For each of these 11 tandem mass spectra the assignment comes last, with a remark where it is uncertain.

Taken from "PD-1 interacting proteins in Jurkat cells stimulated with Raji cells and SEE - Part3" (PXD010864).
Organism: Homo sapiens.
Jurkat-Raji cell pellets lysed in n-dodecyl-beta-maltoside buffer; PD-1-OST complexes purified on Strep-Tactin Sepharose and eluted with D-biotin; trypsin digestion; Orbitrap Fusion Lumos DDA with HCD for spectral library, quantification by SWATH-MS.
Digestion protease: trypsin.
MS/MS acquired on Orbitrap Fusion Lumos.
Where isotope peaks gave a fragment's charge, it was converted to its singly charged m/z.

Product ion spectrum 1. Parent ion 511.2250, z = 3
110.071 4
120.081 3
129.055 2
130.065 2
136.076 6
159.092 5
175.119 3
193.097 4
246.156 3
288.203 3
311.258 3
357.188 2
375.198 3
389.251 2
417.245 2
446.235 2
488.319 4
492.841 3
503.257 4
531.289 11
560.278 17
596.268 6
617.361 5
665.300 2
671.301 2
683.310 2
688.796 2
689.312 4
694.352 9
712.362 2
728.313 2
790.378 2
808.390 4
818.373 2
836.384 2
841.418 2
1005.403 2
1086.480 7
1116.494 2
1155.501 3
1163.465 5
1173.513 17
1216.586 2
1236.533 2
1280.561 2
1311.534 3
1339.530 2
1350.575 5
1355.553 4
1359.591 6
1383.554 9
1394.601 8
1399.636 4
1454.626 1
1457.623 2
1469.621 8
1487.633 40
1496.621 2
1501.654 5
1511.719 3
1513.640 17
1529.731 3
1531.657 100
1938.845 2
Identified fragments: 110.071 imm H, 120.081 imm F, 136.076 imm Y, 175.119 y1, 688.796 y12-18^2+, 1280.561 y11, 1339.530 b12-18, 1394.601 y12, 1531.657 prec
Candidate: HNYGVGESFTVQR plus a calcium ion in place of two protons (+37.947 Da), site not determined (confidence 15%) or MLTAQDMSYDEAR at M+1 (confidence 10%) or something else (confidence 75%)

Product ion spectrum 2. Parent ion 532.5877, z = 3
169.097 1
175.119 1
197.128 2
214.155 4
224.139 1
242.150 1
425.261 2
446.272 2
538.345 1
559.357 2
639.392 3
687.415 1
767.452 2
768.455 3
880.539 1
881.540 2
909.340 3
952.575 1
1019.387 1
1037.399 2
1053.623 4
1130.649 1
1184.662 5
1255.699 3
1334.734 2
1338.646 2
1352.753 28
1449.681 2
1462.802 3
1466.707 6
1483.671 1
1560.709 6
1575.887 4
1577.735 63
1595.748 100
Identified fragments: 175.119 y1, 446.272 y4, 559.357 y5, 687.415 y6, 909.340 b7, 1019.387 b8-18, 1037.399 b8, 1338.646 y11, 1449.681 y12-17, 1466.707 y12, 1595.748 prec
Candidate: EQWANLEQLSAIR plus a calcium ion in place of two protons (+37.947 Da), site not determined (confidence 40%) or something else (confidence 60%)

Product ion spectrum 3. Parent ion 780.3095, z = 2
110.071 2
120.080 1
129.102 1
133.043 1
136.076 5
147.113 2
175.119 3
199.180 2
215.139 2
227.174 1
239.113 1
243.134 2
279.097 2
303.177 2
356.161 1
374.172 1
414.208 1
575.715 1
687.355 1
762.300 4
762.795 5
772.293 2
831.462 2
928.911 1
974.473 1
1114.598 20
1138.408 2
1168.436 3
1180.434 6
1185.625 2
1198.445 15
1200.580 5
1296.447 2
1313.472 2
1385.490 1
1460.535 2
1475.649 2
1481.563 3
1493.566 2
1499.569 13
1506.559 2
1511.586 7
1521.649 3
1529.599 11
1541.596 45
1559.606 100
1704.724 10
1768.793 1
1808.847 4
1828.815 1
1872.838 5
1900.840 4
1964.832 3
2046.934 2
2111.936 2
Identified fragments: 120.080 imm F, 136.076 imm Y, 175.119 y1, 303.177 y3, 414.208 y4-18, 1180.434 y9-18, 1198.445 y9, 1296.447 b10-18, 1313.472 y10, 1385.490 b11, 1460.535 y11, 1559.606 prec
Candidate: VFDYSEYWEGAR and a calcium ion in place of two protons (+37.947 Da), position not fixed by the fragments (confidence 40%) or something else (confidence 60%)

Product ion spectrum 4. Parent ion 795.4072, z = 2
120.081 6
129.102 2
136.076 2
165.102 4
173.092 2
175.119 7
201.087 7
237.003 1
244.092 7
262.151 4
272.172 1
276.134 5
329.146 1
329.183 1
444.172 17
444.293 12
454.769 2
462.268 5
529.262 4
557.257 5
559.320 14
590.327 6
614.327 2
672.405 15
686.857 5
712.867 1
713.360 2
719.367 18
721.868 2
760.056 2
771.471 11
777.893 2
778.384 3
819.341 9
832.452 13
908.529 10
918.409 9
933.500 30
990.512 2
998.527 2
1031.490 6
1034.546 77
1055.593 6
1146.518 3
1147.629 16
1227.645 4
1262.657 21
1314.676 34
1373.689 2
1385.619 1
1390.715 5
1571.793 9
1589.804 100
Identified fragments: 120.081 imm F, 175.119 y1, 276.134 b2, 444.293 y4, 454.769 y8^2+, 559.320 y5, 614.327 y11^2+, 672.405 y6, 712.867 y13-18^2+, 713.360 y13-17^2+, 721.868 y13^2+, 771.471 y7, 819.341 b7, 908.529 y8, 918.409 b8, 1031.490 b9, 1055.593 y9, 1146.518 b10, 1227.645 y11, 1314.676 y12, 1589.804 prec
Candidate: FQSGDFHVIN(deam)GVLR (confidence 99%)
Precursor mass error: +0.0 ppm
Matched intensity: 48%
Bonds covered: 10 of 13
Species: Homo sapiens

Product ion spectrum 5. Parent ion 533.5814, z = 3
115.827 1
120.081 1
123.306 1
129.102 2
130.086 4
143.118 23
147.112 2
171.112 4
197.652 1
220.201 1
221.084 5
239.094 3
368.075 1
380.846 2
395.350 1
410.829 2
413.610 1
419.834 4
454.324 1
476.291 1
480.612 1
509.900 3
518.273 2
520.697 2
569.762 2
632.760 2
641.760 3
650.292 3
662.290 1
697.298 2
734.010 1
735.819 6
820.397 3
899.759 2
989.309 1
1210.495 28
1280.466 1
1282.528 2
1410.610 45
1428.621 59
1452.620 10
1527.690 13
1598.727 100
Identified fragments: none
Candidate: unknown

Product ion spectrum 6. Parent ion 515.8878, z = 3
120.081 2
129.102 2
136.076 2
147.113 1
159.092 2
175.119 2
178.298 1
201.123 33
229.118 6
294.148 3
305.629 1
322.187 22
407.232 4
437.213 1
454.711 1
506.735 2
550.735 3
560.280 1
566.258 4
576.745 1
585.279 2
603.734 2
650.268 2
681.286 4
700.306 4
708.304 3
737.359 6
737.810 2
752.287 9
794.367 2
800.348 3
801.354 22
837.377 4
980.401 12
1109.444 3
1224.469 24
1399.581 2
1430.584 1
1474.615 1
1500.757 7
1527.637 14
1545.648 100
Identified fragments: 120.081 imm F, 175.119 y1, 322.187 y2, 437.213 y3, 454.711 y7^2+, 566.258 y4, 650.268 y10-17^2+, 681.286 y5, 737.810 y12^2+, 752.287 b7, 794.367 y6, 980.401 b9, 1109.444 b10, 1224.469 b11, 1399.581 y11-18, 1474.615 y12, 1545.648 prec
Candidate: AGTQIENIDEDFR with a calcium ion in place of two protons (+37.947 Da); the site is not settled (confidence 90%)
Species: Homo sapiens

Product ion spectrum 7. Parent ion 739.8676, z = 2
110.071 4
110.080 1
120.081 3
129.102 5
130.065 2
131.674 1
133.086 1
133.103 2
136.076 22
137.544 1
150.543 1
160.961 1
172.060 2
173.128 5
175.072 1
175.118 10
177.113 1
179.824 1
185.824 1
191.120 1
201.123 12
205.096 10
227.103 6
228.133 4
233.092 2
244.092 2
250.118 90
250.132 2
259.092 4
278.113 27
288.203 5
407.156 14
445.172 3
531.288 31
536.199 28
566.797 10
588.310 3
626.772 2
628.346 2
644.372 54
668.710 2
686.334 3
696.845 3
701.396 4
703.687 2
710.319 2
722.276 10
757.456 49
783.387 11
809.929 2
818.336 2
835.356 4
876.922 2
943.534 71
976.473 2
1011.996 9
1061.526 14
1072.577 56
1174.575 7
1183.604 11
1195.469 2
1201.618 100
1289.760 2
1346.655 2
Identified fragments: 136.076 imm Y, 175.118 y1, 228.133 internal LN, 244.092 internal NE, 250.118 a2, 259.092 internal EE, 278.113 b2, 288.203 y2, 407.156 b3, 445.172 internal EEW, 531.288 y4, 536.199 b4, 644.372 y5, 722.276 b5, 757.456 y6, 835.356 b6, 943.534 y7, 1072.577 y8, 1183.604 y9-18, 1201.618 y9
Candidate: (cam)-GYEEWLLNEIR (confidence 65%) or something else (confidence 35%)

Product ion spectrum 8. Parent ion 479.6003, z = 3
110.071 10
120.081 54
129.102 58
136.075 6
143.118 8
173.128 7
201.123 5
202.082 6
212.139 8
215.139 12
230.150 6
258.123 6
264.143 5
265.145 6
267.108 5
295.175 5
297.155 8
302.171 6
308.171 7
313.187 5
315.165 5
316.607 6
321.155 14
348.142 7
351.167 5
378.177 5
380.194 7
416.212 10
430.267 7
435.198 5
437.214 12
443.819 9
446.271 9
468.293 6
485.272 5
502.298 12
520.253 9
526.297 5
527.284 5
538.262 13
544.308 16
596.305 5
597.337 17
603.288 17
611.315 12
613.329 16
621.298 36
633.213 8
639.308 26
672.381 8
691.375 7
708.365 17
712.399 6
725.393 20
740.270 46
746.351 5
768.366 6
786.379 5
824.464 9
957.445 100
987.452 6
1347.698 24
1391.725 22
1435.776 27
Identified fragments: 110.071 imm H, 129.102 y1-18, 201.123 y2-17, 468.293 y4, 485.272 b4, 596.305 b5-17, 597.337 y5, 613.329 b5, 708.365 y6-17, 712.399 b6, 725.393 y6, 824.464 y7
Candidate: KLD(cam)AQVQELHAK (confidence 25%) or (cam)-KLDAQVQELHAK (confidence 5%) or something else (confidence 70%)

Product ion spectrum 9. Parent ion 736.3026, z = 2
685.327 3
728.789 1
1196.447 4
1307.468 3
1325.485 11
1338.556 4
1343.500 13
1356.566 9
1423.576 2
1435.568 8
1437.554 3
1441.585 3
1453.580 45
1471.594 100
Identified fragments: 685.327 b6, 1196.447 b10, 1307.468 b11-18, 1325.485 b11, 1338.556 y11-18, 1356.566 y11, 1471.594 prec
Candidate: DLQGRDEQSEEK, carrying a calcium ion in place of two protons (+37.947 Da) at an undetermined site (confidence 40%) or something else (confidence 60%)

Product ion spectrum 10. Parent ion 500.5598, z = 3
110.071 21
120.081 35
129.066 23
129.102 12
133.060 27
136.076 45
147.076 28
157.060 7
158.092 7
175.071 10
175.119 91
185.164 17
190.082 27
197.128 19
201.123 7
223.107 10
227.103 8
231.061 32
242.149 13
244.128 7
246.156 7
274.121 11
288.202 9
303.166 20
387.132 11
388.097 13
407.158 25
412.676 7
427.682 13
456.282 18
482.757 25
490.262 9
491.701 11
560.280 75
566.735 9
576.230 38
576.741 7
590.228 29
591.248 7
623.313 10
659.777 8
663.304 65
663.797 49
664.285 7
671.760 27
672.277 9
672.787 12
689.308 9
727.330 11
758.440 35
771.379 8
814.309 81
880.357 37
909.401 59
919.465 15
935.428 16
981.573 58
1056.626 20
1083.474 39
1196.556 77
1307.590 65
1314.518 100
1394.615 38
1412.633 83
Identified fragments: 147.076 a2, 157.060 b2-18, 158.092 y1-17, 175.071 b2, 175.119 y1, 490.262 y4, 663.304 y11^2+, 1083.474 y9, 1196.556 y10, 1307.590 y11-18, 1394.615 y12-18, 1412.633 y12
Candidate: SSEIEQAVQSLDR with a calcium ion in place of two protons (+37.947 Da) (unlocalised) (confidence 90%)
Species: Homo sapiens

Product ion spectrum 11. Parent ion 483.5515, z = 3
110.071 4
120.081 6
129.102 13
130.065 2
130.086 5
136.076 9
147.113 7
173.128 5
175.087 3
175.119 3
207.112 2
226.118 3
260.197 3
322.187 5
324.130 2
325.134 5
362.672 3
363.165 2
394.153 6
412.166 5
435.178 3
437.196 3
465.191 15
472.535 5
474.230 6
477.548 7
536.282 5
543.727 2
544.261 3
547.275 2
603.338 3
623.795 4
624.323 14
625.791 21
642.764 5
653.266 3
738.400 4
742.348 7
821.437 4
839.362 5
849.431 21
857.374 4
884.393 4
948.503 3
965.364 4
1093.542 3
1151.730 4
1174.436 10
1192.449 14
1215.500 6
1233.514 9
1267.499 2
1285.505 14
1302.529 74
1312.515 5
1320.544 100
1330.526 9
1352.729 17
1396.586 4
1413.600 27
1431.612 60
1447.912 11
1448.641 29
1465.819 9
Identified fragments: none
Candidate: not identified